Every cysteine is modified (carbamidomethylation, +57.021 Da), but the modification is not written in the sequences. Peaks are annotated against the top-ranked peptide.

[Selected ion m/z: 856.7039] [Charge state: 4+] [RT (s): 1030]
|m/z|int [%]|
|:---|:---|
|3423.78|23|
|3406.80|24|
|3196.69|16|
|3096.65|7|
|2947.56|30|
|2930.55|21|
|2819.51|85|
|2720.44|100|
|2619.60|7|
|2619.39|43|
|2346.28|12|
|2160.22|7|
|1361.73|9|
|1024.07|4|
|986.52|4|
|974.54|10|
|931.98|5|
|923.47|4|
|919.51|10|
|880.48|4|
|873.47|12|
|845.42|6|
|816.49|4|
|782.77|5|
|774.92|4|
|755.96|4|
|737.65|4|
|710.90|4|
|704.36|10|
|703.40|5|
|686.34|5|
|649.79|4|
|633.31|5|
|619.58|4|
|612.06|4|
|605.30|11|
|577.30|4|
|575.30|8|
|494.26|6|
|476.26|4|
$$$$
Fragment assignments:
- y5, 575.30
- y6, 703.40
- y7, 816.49
- y9, 974.54
- y19^2, 1024.07
- y20, 2160.22
- y22, 2346.28
- y22^3, 782.77
- y25, 2619.39
- y26, 2720.44
- y27, 2819.51
- y28, 2947.56
- b5, 605.30
- b6, 704.36
- y28-NH3, 2930.55
- b6-H2O, 686.34
- b8-NH3, 845.42
- a5, 577.30
- p, 3423.78
- internal TFQV, 476.26
Hits:
1. VETFQVTGSEGELGIFHGHTPLLSAIKPGM[Oxidation]VR: 85%
Chemical formula: C153H243N41O46S
Precursor error: +6.1 ppm
Explained intensity: 74%
Backbone bonds with an ion: 11 of 31
Measured neutral mass: 3422.786 Da
Residues whose order the peaks leave open: V1-F4, G8-E10, G11-E12, G14-L23, S24-A25, P28-R32

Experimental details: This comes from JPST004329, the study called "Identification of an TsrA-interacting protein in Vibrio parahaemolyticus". The sample: organism: Vibrio parahaemolyticus; strain: RIMD2210633. Proteins were proteolysed with trypsin.